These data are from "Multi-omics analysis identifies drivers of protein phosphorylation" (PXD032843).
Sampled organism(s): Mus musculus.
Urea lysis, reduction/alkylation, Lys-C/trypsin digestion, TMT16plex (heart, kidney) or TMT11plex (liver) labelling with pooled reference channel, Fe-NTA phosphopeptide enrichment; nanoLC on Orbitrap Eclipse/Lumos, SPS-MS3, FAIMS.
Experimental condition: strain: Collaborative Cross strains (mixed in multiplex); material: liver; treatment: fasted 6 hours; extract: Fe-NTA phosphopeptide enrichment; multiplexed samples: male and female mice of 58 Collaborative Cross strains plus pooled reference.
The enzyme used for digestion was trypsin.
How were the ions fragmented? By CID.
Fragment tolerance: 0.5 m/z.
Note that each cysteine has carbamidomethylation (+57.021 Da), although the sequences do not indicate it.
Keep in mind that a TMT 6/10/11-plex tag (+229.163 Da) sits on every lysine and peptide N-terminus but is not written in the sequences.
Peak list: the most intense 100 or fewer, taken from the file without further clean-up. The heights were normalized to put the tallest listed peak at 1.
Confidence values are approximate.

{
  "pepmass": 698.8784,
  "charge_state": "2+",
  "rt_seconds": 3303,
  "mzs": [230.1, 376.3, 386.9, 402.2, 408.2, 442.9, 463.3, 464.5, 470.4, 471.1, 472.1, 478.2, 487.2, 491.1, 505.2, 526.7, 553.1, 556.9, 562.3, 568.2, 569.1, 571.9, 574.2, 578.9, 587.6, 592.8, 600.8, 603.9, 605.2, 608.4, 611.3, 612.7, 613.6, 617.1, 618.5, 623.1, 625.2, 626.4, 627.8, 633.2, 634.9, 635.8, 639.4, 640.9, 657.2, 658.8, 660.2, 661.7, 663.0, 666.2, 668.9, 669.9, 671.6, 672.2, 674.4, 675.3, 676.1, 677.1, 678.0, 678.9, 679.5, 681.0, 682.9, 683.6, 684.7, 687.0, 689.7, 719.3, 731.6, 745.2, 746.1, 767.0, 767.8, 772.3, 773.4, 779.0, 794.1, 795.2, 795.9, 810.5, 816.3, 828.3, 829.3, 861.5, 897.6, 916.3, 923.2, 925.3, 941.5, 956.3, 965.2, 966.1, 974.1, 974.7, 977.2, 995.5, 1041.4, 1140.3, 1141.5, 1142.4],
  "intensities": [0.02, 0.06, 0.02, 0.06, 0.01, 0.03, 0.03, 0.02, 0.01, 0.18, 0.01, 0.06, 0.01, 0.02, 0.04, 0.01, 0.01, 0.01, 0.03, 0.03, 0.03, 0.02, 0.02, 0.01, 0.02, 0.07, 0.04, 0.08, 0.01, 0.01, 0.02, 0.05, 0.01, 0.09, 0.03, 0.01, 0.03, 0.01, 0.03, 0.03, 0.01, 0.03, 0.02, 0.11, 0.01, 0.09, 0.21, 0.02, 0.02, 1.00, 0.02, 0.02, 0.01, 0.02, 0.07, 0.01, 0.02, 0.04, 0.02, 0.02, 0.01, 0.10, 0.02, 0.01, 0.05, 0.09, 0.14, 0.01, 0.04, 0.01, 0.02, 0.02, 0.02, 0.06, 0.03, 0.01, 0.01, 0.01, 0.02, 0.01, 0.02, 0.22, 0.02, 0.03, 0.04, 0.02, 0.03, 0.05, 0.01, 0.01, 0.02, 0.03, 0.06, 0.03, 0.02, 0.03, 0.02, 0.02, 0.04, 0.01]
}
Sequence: GDS(ph)PIIEK 99%
Chemical formula: C53[13C]8H104N11[15N]2O21P
Theoretical neutral mass: 1395.7416 Da
Share of listed intensity explained: 42%
Backbone bonds with an ion: 6 of 7
Source protein: PHD finger protein 11 (Phf11, A6H5X4)
Taxon: Mus musculus
Observed mass: 1395.742 Da
Peak identities: 666.2 [b4], 828.3 [y5], 471.1 [b3-H3PO4], 689.7 [p-H2O²⁺], 402.2 [b2], 376.3 [y1], 505.2 [y2], 897.6 [y6-H3PO4], 568.2 [b4-H3PO4], 618.5 [y3], 569.1 [b3], 995.5 [y6], 829.3 [y5 13C], 472.1 [b3-H3PO4 13C]